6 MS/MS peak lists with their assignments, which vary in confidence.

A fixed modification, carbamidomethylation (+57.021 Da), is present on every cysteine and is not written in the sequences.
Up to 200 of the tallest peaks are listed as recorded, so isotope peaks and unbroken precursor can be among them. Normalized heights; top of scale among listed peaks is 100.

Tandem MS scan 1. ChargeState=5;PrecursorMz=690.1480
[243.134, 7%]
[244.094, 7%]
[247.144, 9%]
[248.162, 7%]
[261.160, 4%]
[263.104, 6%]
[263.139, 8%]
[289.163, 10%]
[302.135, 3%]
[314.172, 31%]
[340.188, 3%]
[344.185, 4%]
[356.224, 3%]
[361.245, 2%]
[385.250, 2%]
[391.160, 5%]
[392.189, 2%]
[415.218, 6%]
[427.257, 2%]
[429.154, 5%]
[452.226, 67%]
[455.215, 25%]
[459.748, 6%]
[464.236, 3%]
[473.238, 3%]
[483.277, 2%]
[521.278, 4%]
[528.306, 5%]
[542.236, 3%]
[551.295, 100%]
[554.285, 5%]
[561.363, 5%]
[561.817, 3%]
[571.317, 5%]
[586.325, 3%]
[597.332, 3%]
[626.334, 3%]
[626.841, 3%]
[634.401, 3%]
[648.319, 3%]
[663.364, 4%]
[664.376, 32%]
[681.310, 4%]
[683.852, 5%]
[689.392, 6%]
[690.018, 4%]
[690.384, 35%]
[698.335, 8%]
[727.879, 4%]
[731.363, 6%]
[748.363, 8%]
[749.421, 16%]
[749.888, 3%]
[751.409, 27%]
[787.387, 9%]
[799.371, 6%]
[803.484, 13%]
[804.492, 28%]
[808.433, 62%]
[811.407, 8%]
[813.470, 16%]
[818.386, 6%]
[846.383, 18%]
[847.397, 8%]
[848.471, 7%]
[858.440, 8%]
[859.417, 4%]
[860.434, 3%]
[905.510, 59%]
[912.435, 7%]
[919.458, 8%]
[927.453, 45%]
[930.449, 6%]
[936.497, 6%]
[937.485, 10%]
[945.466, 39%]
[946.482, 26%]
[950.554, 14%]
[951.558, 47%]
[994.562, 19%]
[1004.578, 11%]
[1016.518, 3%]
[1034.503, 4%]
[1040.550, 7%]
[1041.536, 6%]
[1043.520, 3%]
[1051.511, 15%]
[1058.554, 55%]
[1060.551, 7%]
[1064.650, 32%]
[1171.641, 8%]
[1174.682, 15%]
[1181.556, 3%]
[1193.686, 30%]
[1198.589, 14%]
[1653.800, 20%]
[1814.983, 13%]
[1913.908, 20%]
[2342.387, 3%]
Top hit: KPPTFTDASIIATELLNSGYEFDQGSIVYNR [near certain]
Organism: Danio rerio
Interpreted peaks: 289.163: y2, 452.226: y3, 551.295: y4, 664.376: y5, 751.409: y6, 808.433: y7, 936.497: y8, 1051.511: y9, 1198.589: y10, 571.317: b5, 787.387: b7, 858.440: b8, 945.466: b9, 473.238: b9^2+, 1058.554: b10, 1171.641: b11, 586.325: b11^2+, 1060.551: b20^2+, 919.458: y8-NH3, 459.748: y8-H2O^2+, 1034.503: y9-NH3, 1181.556: y10-NH3, 927.453: b9-H2O, 464.236: b9-H2O^2+, 1040.550: b10-H2O, 1041.536: b10-NH3, 663.364: b13-H2O^2+, 727.879: b14-H2O^2+, 243.134: internal EL, 244.094: internal DQ, 263.104: internal FD, 263.139: internal VY, 302.135: internal ATE, 344.185: internal TEL, 391.160: internal FDQ, 415.218: internal IATE

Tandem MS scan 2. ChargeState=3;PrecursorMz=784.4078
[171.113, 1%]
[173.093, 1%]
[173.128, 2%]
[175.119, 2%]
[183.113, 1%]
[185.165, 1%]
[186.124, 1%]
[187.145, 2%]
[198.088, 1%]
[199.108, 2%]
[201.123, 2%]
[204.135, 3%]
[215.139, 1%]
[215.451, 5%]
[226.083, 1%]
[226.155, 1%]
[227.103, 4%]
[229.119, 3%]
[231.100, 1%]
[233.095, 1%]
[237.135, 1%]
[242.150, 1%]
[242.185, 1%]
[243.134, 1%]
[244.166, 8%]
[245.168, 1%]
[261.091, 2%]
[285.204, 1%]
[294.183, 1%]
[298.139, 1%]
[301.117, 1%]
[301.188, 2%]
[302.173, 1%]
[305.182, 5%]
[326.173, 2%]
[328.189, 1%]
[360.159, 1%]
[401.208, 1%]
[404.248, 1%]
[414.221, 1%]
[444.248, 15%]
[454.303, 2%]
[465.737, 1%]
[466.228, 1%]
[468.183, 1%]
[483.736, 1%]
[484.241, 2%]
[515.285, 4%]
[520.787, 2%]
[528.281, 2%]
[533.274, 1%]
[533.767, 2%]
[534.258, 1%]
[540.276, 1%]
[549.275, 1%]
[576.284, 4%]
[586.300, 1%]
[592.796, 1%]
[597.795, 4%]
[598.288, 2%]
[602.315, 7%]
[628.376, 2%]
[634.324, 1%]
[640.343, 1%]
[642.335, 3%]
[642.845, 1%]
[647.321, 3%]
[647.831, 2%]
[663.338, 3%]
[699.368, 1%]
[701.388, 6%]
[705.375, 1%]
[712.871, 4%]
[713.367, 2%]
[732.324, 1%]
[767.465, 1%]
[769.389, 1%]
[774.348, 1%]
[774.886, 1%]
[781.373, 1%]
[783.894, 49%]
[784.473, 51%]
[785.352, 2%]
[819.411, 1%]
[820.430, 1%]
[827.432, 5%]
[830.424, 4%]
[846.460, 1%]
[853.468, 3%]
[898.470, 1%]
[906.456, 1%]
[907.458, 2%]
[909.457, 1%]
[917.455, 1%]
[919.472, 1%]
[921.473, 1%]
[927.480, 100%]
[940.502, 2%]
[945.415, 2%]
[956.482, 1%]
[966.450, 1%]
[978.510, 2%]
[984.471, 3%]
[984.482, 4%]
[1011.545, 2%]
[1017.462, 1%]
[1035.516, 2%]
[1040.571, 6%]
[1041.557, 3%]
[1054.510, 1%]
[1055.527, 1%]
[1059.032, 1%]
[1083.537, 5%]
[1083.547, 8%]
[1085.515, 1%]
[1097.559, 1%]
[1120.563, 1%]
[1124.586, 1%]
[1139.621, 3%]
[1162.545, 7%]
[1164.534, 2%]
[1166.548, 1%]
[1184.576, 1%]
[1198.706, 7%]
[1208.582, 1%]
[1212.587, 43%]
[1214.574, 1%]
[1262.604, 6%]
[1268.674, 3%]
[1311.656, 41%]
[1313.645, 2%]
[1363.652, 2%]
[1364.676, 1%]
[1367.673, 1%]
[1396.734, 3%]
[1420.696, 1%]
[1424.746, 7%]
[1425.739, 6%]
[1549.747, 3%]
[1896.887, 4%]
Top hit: KRPEEEGSAVEVIPEVSAPAEK [near certain]
Organism: Danio rerio
Interpreted peaks: 444.248: y4, 515.285: y5, 602.315: y6, 701.388: y7, 830.424: y8, 927.480: y9, 1040.571: y10, 520.787: y10^2+, 1139.621: y11, 1268.674: y12, 285.204: b2, 640.343: b5, 769.389: b6, 984.471: b9, 1083.547: b10, 1212.587: b11, 1311.656: b12, 1424.746: b13, 712.871: b13^2+, 909.457: y9-H2O, 966.450: b9-H2O, 483.736: b9-H2O^2+, 533.274: b10-H2O^2+, 533.767: b10-NH3^2+, 597.795: b11-H2O^2+, 598.288: b11-NH3^2+, 647.321: b12-H2O^2+, 647.831: b12-NH3^2+, 956.482: a9, 171.113: internal AV, 199.108: internal PE-CO, 201.123: internal VE-CO, 227.103: internal PE, 229.119: internal VE, 298.139: internal PAE, 326.173: internal PEV, 328.189: internal VEV, 484.241: internal PEVSA, 713.367: b13^2+ isotope, 1425.739: b13 isotope

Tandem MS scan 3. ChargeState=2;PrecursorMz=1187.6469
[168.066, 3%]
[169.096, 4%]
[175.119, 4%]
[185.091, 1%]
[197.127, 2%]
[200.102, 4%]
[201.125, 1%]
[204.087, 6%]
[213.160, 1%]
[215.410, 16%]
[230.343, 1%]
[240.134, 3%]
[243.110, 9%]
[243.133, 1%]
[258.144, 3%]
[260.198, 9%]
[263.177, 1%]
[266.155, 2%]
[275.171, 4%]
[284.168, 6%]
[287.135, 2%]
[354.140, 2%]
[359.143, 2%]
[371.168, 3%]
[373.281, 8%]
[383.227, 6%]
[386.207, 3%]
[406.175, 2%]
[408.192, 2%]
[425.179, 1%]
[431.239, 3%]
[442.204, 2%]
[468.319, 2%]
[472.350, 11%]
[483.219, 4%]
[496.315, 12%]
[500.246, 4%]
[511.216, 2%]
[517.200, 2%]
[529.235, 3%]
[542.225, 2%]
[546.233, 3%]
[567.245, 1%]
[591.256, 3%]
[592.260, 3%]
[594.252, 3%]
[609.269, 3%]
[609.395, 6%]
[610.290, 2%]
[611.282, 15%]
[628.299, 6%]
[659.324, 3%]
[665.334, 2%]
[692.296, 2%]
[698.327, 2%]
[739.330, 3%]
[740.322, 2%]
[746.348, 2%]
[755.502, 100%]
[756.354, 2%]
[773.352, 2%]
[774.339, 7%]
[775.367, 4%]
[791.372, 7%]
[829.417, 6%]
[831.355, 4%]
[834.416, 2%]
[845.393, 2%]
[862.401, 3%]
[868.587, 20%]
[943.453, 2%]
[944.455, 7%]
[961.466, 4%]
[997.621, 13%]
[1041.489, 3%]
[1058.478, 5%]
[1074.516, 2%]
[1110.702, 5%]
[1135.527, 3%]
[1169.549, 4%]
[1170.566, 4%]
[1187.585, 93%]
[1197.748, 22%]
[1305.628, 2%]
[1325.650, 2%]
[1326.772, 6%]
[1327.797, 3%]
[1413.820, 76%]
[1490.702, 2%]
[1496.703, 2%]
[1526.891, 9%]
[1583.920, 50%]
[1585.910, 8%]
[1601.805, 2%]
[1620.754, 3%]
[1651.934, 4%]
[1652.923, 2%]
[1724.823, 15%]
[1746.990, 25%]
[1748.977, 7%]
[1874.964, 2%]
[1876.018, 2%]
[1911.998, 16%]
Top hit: VSAQNQYGISESLEIPSVVIIK [near certain]
Organism: Danio rerio
Interpreted peaks: 260.198: y2, 373.281: y3, 472.350: y4, 755.502: y7, 868.587: y8, 997.621: y9, 1110.702: y10, 1197.748: y11, 1326.772: y12, 1413.820: y13, 1526.891: y14, 1583.920: y15, 1746.990: y16, 258.144: b3, 386.207: b4, 500.246: b5, 628.299: b6, 791.372: b7, 961.466: b9, 169.096: b2-H2O, 240.134: b3-H2O, 483.219: b5-NH3, 610.290: b6-H2O, 611.282: b6-NH3, 773.352: b7-H2O, 774.339: b7-NH3, 831.355: b8-NH3, 943.453: b9-H2O, 944.455: b9-NH3, 1601.805: b15-H2O, 185.091: internal PS, 200.102: internal AQ, 201.125: internal IS, 213.160: internal VI, 243.110: internal QN, 243.133: internal LE, 287.135: internal SAQ, 371.168: internal QNQ, 383.227: internal PSVV, 442.204: internal AQNQ, 496.315: internal PSVVI, 609.395: internal PSVVII

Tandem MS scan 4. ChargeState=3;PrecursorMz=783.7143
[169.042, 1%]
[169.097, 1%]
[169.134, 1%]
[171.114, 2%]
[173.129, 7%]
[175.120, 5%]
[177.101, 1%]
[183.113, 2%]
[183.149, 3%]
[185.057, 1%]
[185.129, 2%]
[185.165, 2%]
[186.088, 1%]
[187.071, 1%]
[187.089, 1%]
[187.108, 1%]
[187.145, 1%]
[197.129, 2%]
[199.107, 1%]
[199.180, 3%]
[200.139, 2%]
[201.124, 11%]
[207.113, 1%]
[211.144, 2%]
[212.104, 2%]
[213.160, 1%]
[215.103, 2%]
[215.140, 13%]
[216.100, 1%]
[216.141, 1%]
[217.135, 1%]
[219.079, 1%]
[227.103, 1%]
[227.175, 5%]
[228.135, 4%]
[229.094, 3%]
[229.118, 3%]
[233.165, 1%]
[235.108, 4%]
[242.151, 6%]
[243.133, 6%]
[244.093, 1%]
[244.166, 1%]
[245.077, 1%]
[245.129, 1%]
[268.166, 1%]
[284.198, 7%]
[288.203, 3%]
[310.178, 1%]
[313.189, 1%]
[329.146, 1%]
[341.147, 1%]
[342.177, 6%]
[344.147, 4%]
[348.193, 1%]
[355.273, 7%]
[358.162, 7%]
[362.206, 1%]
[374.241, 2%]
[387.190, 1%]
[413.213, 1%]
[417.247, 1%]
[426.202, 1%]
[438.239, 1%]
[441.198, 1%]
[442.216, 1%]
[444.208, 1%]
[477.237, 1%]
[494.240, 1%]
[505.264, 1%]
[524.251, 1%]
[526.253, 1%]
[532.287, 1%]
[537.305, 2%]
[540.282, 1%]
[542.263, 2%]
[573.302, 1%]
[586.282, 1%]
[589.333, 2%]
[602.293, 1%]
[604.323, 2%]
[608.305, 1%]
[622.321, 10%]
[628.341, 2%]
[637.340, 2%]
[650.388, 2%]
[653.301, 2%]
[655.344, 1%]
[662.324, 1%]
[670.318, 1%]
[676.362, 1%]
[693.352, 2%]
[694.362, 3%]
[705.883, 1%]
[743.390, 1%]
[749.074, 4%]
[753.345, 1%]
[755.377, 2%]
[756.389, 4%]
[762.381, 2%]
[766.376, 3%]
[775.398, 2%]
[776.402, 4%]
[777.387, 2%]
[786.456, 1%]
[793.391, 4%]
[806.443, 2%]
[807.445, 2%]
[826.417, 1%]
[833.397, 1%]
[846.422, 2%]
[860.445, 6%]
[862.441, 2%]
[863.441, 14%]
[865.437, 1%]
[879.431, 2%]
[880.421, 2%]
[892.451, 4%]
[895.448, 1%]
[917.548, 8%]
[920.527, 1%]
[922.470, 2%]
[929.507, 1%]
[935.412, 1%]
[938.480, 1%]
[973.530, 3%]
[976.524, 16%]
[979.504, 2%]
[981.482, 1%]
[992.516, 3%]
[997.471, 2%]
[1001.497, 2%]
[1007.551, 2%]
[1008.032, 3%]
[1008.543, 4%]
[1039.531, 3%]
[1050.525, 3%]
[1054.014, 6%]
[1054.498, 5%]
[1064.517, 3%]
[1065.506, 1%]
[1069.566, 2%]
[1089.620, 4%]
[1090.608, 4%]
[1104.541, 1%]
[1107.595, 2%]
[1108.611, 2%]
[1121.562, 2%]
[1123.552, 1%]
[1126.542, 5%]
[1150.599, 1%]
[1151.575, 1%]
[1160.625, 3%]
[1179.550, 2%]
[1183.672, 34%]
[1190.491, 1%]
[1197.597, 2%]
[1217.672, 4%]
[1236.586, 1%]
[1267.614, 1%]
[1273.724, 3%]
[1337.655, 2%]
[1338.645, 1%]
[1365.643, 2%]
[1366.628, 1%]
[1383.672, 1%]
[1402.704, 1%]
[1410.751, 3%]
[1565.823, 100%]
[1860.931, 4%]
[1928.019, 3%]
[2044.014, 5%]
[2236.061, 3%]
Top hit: IEDMAMM(+15.99)THLNEPAVLYNLK [toss-up]; alternatively IEDMAM(+15.99)MTHLNEPAVLYNLK [long shot]; alternatively IEDM(+15.99)AMMTHLNEPAVLYNLK [long shot]
The peaks do not settle the modification site.
Organism: Danio rerio
Interpreted peaks (first sequence): 374.241: y3, 537.305: y4, 650.388: y5, 917.548: y8, 1160.625: y10, 1273.724: y11, 1410.751: y12, 705.883: y12^2+, 895.448: y15^2+, 1860.931: y16, 1054.014: y18^2+, 2236.061: y19, 243.133: b2, 358.162: b3, 922.470: y16-NH3^2+, 215.140: a2, 762.381: precursor-CH4SO^3+, 216.141: a2 isotope

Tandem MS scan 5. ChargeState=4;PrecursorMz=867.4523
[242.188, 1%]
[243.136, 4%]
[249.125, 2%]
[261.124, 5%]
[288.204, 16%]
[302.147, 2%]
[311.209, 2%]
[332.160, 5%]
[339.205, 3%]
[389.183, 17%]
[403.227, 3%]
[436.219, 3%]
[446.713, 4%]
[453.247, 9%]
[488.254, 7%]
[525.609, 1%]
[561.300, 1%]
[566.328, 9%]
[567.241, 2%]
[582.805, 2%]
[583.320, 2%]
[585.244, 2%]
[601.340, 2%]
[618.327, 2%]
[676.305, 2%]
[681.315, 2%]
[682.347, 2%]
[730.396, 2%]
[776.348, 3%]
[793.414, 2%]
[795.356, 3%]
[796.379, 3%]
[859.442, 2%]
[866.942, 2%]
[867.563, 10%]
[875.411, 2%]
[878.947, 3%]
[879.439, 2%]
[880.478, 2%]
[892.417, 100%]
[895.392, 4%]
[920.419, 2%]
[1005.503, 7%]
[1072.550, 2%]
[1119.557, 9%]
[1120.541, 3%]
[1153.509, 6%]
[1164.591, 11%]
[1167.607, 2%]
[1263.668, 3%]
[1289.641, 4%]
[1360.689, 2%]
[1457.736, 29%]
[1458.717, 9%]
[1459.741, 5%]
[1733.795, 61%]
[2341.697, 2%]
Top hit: FLKPDFTSLDVLTFAGSGIPAGINIPNYDDIR [very likely]
Organism: Danio rerio
Interpreted peaks: 288.204: y2, 403.227: y3, 681.315: y5, 795.356: y6, 892.417: y7, 446.713: y7^2+, 1005.503: y8, 1119.557: y9, 1289.641: y11, 1360.689: y12, 1457.736: y13, 601.340: b5, 1164.591: b10, 582.805: b10^2+, 1263.668: b11, 332.160: y5-H2O^2+, 389.183: y6-H2O^2+, 583.320: b5-H2O, 730.396: b6-H2O, 242.188: internal LK, 249.125: internal FT, 339.205: internal GIPA, 453.247: internal PAGIN, 488.254: internal KPDF, 566.328: internal PAGINI

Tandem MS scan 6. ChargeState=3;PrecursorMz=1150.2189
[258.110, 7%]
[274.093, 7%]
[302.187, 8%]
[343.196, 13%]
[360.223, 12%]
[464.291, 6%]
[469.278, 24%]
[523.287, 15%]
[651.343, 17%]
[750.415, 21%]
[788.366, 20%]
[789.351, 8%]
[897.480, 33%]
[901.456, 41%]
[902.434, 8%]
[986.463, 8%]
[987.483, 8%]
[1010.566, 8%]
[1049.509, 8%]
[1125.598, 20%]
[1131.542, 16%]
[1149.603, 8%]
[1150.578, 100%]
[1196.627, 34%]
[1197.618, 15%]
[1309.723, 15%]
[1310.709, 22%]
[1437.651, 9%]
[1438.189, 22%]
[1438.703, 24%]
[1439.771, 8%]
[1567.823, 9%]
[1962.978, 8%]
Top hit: KAEMDNVITQMDNYTQQELADLFVQYNVK [very likely]
Organism: Danio rerio
Interpreted peaks: 360.223: y3, 523.287: y4, 651.343: y5, 750.415: y6, 897.480: y7, 1010.566: y8, 1125.598: y9, 1196.627: y10, 1309.723: y11, 788.366: b7, 901.456: b8, 343.196: y3-NH3, 258.110: internal QE

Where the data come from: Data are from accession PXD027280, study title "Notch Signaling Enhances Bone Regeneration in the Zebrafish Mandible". The biological source of the sample is Danio rerio. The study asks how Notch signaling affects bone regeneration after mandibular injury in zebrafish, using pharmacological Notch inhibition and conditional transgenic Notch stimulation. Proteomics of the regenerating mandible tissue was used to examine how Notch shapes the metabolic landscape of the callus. Homogenized mandible tissue protein (200 µg) digested by FASP with LysC and trypsin, C18 desalted; nanoUPLC 180 min reversed-phase gradient on Q Exactive HF, positive ESI, Top15 data-dependent HCD. Cleaved with trypsin. MS/MS acquired on Q Exactive HF. Note that fragments of known charge are reported as if singly charged.